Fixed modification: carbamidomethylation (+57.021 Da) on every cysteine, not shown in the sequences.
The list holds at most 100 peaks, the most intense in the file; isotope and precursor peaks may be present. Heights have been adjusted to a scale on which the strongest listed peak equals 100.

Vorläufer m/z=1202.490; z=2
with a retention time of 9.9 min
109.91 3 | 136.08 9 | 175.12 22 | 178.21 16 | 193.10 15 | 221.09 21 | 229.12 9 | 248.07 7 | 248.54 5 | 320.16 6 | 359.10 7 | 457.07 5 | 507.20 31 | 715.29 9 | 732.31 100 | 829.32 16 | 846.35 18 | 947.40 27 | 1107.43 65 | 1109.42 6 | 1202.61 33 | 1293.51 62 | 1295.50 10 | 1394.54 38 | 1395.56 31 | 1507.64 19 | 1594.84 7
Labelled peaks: y1 175.12, y4 507.20, y6 732.31, y7 846.35, y8 947.40, y9 1107.43, y10 1293.51, y11 1394.54, y12 1507.64, b2 221.09, b3 320.16, y6-17 715.29, y7-17 829.32, a2 193.10, int. VE 229.12, int. SC 248.07, Y immonium 136.08, y11+i 1395.56
Shortlist:
#1 GYVESCSNLTWCTNPQGCDR [0.99]
Mods: only the fixed ones; Calculated monoisotopic mass: 2402.9678 Da; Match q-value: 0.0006; Observed mass: 2402.965 Da; Order not fixed by the main ion series: G1-Y2, E4-N8, P15-Q16, G17-D19

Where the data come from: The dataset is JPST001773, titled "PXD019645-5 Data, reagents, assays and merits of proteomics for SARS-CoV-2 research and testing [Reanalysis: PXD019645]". The protein sample was treated with trypsin for digestion. What were the spectra measured on? Orbitrap Fusion Lumos.